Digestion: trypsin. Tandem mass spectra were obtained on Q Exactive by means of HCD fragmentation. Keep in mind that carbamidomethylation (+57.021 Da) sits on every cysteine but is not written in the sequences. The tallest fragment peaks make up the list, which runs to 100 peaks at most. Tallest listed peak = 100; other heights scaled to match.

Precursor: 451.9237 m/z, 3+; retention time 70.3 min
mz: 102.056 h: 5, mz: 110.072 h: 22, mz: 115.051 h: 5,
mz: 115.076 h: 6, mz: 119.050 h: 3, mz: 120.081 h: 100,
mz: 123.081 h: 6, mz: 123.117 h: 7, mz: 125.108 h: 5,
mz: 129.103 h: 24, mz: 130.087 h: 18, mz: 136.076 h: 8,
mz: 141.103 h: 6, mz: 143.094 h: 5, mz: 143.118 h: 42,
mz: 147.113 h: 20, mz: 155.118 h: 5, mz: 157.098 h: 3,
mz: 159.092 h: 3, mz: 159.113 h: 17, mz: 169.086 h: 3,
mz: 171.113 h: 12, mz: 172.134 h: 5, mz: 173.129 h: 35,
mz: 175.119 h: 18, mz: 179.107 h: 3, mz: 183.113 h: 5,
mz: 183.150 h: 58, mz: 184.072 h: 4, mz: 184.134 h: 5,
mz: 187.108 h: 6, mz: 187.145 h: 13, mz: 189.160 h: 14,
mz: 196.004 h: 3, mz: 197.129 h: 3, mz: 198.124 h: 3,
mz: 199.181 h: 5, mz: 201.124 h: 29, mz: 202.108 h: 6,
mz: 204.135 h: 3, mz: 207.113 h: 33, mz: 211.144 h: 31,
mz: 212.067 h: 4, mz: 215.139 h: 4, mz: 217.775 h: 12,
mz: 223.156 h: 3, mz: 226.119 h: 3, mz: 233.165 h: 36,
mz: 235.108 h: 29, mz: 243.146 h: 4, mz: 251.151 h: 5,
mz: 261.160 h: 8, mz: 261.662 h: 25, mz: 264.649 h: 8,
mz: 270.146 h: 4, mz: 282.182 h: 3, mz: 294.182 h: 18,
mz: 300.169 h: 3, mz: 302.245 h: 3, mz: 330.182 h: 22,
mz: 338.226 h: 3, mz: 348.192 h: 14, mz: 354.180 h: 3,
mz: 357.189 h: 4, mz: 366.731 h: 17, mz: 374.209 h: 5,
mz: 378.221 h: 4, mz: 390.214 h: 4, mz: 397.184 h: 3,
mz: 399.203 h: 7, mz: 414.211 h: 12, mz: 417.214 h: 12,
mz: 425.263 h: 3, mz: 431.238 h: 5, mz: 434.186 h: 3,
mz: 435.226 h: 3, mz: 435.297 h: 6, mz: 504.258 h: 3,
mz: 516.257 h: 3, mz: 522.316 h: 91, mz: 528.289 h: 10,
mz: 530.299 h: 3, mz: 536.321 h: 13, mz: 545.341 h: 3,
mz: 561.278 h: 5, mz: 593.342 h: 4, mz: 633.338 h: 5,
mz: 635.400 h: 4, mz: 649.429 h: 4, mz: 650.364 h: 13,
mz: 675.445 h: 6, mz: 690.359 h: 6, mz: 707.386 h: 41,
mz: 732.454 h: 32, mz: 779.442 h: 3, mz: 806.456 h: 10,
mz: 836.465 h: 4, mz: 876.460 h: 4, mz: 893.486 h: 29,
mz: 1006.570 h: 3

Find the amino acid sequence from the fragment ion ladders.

Converting the precursor at m/z 451.9237 (3+) to neutral mass gives 1352.749 Da.

Starting from water plus a proton (19.018), the y series reads from the C-terminus:
y1 147.113: +128.095 = K
y2 294.182: +147.069 = F
y? 536.321: +242.139 = a gap that fits E + L/I, or K + N (order open)
y? 650.364: +114.043 = N
y? 707.386: +57.022 = G
y? 806.456: +99.070 = V
y? 893.486: +87.030 = S
y? 1006.570: +113.084 = L/I
From the end of the y ladder to the whole peptide (MH+): 347.19 = a gap of unknown composition

b series, reading in from the N-terminus, initial value a proton (1.007):
b2 201.124: +200.117 = a gap that fits L/I + S, or T + V (order open)
b3 348.192: +147.068 = F

Result: <200.117>FLSVGN<242.139>FK, incomplete where a mass is shown. Leu and Ile weigh the same, so both are written L.

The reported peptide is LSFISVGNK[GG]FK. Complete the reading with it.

LS accounts for the 200.117 gap (calc. 200.116).
K[GG] accounts for the 242.139 gap (calc. 242.138).
Its calculated mass is 1352.745 Da, and the precursor gives 1352.749.

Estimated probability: 99%
Ion assignments: F immonium at 120.08, y1-H2O at 129.10, y1-NH3 at 130.09, y1 at 147.11, a2 at 173.13, b2-H2O at 183.11, b2 at 201.12, y2 at 294.18, b3-H2O at 330.18, b3 at 348.19, internal GNK[GG] at 414.21, internal SFIS at 435.23, internal NK[GG]F at 504.26, b5-H2O at 530.30, y3 at 536.32, internal GNK[GG]F at 561.28, y4-NH3 at 633.34, y4 at 650.36, y5-NH3 at 690.36, y5 at 707.39, y6 at 806.46, y7-NH3 at 876.46, y7 at 893.49, y8 at 1006.57